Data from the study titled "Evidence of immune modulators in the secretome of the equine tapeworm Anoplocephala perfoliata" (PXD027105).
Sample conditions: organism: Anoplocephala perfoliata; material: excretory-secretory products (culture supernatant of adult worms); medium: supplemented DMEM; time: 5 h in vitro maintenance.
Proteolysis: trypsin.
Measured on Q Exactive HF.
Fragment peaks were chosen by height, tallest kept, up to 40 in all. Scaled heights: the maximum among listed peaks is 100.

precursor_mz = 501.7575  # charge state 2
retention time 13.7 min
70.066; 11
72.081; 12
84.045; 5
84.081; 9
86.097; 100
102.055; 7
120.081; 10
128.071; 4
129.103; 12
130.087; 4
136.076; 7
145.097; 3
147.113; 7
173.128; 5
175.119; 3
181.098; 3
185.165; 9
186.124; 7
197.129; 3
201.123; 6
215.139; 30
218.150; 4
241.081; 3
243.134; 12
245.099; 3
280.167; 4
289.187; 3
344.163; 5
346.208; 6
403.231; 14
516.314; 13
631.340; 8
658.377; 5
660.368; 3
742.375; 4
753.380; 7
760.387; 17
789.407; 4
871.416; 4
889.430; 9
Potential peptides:
* IEEDLGGAAK: 99%
PTMs: none
Calculated mass: 1001.5029 Da
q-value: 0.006
Observed mass: 1001.500 Da
Ion assignments: 147.113 y1 | 218.150 y2 | 289.187 y3 | 346.208 y4 | 403.231 y5 | 516.314 y6 | 631.340 y7 | 760.387 y8 | 889.430 y9 | 243.134 b2 | 129.103 y1-18 | 130.087 y1-17 | 201.123 y2-17 | 742.375 y8-18 | 871.416 y9-18 | 215.139 a2 | 84.045 immonium E-18 | 84.081 immonium K-17 | 86.097 immonium L/I | 102.055 immonium E